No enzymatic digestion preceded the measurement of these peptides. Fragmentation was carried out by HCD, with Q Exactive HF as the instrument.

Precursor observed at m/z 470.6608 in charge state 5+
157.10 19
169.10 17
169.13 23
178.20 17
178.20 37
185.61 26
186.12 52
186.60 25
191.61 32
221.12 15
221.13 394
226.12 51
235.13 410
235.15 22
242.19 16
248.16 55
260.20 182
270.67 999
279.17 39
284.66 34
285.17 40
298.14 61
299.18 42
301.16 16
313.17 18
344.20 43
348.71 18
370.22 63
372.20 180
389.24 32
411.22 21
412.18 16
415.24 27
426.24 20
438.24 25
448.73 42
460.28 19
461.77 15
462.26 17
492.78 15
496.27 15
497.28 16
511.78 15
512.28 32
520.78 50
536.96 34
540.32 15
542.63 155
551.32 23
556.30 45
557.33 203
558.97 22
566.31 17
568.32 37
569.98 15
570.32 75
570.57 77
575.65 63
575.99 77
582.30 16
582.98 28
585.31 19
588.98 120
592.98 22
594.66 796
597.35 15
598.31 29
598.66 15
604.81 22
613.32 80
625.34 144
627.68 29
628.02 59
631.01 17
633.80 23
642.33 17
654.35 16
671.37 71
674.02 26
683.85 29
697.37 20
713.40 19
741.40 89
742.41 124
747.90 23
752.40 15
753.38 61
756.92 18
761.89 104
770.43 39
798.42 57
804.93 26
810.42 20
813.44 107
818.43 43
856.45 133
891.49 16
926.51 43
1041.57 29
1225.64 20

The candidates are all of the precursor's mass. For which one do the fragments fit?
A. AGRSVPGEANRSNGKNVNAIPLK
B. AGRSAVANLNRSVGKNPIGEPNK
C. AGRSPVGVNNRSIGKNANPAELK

The answer is C.

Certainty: confident
Matched peaks:
y17 3+	594.66
b5 2+	235.13
y5	557.33
y2	260.20
b4	372.20
y15 3+	542.63
b7	625.34
y8	856.45
y7	742.41
y15 2+	813.44
y16 3+ 13C	575.99
y6	671.37
y16 3+	575.65
int. PAE	298.14
y18 3+ 13C	628.02
int. GK	186.12
b5-H2O 2+	226.12
a4	344.20
b3	285.17
y5 2+	279.17
b6	568.32
b6 2+	284.66
y3	389.24
y18 3+	627.68
y10	1041.57
y15-NH3 2+	804.93
b4 2+	186.60
y14-NH3 2+	747.90
int. PAEL	411.22
b21 3+	697.37
int. VG	157.10
y4	460.28
b7 2+	313.17
int. PA	169.10
b20 3+	654.35
int. GRS	301.16
int. NPAE	412.18
y2-H2O	242.19
y17 2+	891.49
y9 2+	492.78
a7	597.35
a6	540.32